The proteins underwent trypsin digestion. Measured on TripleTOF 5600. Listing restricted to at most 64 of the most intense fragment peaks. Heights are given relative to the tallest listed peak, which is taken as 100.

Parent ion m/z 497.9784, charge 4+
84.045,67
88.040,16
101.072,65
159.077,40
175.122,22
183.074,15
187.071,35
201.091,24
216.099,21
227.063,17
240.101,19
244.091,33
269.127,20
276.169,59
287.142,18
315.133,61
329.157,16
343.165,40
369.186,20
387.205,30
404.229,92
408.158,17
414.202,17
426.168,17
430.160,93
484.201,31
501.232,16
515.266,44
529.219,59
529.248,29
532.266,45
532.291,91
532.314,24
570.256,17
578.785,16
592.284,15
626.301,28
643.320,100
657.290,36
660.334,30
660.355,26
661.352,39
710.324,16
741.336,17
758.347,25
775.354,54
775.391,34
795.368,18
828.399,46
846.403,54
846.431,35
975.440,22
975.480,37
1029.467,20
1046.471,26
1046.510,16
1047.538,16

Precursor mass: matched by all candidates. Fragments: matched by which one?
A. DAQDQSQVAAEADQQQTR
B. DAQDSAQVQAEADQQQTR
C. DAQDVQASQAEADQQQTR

Choice C (DAQDVQASQAEADQQQTR). The b and y ions that match come to 12 for A, 12 for B and 14 for C.

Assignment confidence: 99%
Interpreted peaks: immonium E-H2O = 84.045 | a(1)+ = 88.040 | immonium Q = 101.072 | a(2)+ = 159.077 | y(1)+ = 175.122 | b(2)+ = 187.071 | internal-SQ = 216.099 | internal-QD = 244.091 | y(2)+ = 276.169 | b(3)+ = 315.133 | internal-QDV = 343.165 | y(3)-NH3+ = 387.205 | y(3)+ = 404.229 | internal-AQDV = 414.202 | b(4)+ = 430.160 | a(5)+ = 501.232 | y(4)-NH3+ = 515.266 | b(5)+ = 529.219 | y(4)+ = 532.291 | y(5)-NH3+ = 643.320 | b(6)+ = 657.290 | y(5)+ = 660.334 | b(7)-H2O+ = 710.324 | y(6)-NH3+ = 758.347 | y(6)+ = 775.354 | y(7)-H2O+ = 828.399 | y(7)+ = 846.403 | y(8)+ = 975.440 | y(9)-NH3+ = 1029.467 | y(9)+ = 1046.471